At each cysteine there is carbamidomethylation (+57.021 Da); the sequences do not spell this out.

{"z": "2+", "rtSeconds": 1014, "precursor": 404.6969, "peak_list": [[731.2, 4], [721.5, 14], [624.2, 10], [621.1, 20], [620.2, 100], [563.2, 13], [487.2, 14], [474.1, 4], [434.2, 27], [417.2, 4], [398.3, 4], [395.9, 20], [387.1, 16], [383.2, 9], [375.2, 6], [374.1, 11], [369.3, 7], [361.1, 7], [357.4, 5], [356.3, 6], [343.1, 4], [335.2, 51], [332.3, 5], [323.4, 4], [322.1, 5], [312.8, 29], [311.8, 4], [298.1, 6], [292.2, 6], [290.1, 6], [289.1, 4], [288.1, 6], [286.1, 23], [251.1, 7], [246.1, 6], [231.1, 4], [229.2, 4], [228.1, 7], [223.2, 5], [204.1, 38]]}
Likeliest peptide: STGEVMGK
Confidence: confident, 99%
PTMs: none
Chemical formula: C32H57N9O13S
Calculated monoisotopic mass: 807.3797 Da
Precursor error: -0.5 ppm
Protein: Carbamoyl phosphate synthase pyrimidine-specific large chain (pyrAB, P25994)
Residues: 906-913
Protein's organism: Bacillus subtilis
Residues the ladder does not order: G7-K8
Fragment matches:
y2: 204.1
b3-H2O: 228.1
b3: 246.1
y3: 335.2
y7++: 361.1
prec-H2O++: 395.9
y4-NH3: 417.2
y4: 434.2
b5: 474.1
y5: 563.2
y6: 620.2
y6 13C: 621.1
y7: 721.5

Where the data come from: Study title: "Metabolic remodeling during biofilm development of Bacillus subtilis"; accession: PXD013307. The sample comes from Bacillus subtilis subsp. subtilis NCIB 3610 = ATCC 6051 = DSM 10. Recorded for this sample: strain: NCIB 3610; material: pellicle biofilm cells; time: 32 h. Digested with trypsin. Method used for fragmentation: HCD. Fragment masses are of low resolution, good to about 0.5 m/z.